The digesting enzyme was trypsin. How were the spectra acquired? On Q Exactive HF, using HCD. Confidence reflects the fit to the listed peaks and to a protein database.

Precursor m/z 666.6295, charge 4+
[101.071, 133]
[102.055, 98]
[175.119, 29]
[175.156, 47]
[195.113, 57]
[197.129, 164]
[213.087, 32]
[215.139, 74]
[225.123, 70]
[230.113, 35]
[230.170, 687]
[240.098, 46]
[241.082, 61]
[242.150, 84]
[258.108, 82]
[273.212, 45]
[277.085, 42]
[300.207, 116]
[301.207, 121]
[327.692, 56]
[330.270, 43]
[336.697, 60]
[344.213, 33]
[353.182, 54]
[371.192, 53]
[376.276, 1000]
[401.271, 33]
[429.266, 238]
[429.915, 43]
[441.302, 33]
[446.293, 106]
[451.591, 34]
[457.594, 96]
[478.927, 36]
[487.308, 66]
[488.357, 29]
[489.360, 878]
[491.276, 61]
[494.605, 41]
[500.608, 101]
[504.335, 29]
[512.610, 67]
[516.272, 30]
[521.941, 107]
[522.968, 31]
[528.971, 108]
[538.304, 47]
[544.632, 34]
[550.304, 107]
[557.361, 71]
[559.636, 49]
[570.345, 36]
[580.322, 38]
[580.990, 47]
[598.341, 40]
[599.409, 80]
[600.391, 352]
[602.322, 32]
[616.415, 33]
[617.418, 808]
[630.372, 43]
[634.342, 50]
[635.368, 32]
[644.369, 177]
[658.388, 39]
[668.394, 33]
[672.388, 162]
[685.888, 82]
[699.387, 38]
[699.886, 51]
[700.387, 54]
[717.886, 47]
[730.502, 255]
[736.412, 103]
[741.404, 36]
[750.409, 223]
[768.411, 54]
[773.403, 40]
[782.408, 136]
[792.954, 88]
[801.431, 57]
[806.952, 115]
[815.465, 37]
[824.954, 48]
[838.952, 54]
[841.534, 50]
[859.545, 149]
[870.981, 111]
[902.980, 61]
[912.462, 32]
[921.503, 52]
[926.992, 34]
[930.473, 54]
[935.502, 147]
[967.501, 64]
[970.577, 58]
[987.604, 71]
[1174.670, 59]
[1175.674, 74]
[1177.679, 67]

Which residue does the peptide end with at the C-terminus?
Lysine, i.e. K.

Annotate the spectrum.
376.276 [y1 +K[TMT6plex]], 489.360 [y2 +L], 617.418 [y3 +Q], 730.502 [y4 +I], 859.545 [y5 +E], 987.604 [y6 +Q], 557.361 [b3 +AQK[TMT6plex]], 672.388 [b4 +D], 336.697 [b4++], 801.431 [b5 +E], 930.473 [b6 +E], 644.369 [b7++ +K[TMT6plex]], 429.915 [b7+++], 717.886 [b8++ +M[Oxidation]], 478.927 [b8+++], 782.408 [b9++ +E], 521.941 [b9+++], 838.952 [b10++ +I], 559.636 [b10+++], 902.980 [b11++ +Q], 602.322 [b11+++], 967.501 [b12++ +E], 599.409 [y3-H2O], 600.391 [y3-NH3], 841.534 [y5-H2O], 970.577 [y6-NH3], 327.692 [b4-H2O++], 912.462 [b6-H2O], 635.368 [b7-H2O++], 773.403 [b9-H2O++], 230.113 [int QE-CO], 240.098 [int QE-H2O], 242.150 [int IQ], 258.108 [int QE], 277.085 [int M[Oxidation]E], 353.182 [int EIQ-H2O], 371.192 [int EIQ], 487.308 [int EK[TMT6plex]], 634.342 [int EK[TMT6plex]M[Oxidation]], 101.071 [imm Q], 102.055 [imm E], 230.170 [cleaved tag]

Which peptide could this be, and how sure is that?
AQK[TMT6plex]DEEK[TMT6plex]M[Oxidation]EIQEIQLK[TMT6plex] (99%)

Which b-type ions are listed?
b3, b4, b5, b6, b7, b8, b9, b10, b11 and b12.

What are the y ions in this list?
y1, y2, y3, y4, y5 and y6.

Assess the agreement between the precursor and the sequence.
The error is +2.6 ppm, given a calculated m/z of 666.6278.